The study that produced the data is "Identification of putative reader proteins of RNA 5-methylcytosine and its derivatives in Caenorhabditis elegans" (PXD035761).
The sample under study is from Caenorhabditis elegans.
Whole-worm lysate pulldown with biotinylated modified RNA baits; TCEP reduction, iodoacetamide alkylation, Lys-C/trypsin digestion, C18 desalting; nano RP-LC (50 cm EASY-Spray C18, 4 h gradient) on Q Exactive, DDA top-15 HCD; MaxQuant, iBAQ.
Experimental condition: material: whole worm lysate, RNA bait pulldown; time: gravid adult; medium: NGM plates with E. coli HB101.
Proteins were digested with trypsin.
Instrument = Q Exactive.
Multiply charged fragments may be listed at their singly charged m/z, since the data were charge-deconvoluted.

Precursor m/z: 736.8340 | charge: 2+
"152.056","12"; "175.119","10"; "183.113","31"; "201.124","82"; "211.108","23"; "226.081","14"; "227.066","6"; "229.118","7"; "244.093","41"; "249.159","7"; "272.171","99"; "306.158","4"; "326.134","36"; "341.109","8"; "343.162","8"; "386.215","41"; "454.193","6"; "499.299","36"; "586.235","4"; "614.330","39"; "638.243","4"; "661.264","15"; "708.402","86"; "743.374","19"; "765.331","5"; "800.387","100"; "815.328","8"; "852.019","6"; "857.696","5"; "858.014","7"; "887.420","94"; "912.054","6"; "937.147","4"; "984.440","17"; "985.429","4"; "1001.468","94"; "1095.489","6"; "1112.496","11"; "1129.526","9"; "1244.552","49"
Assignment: EVDQNSGEDLNPR (confident, 99%)
Modified residues: none
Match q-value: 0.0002
Protein match: Probable pre-mRNA-splicing factor ATP-dependent RNA helicase mog-5 (mog-5, Q09530)
Protein's organism: Caenorhabditis elegans
Observed mass: 1471.653 Da
Residues the ladder does not order: E1-V2
What each peak is: 175.119 (y1), 201.124 (a2), 211.108 (b2-H2O), 229.118 (b2), 244.093 (int. DQ), 272.171 (y2), 326.134 (b3-H2O), 343.162 (int. VDQ), 386.215 (y3), 454.193 (b4-H2O), 499.299 (y4), 614.330 (y5), 743.374 (y6), 800.387 (y7), 887.420 (y8), 984.440 (y9-NH3), 1001.468 (y9), 1112.496 (y10-NH3), 1129.526 (y10), 1244.552 (y11)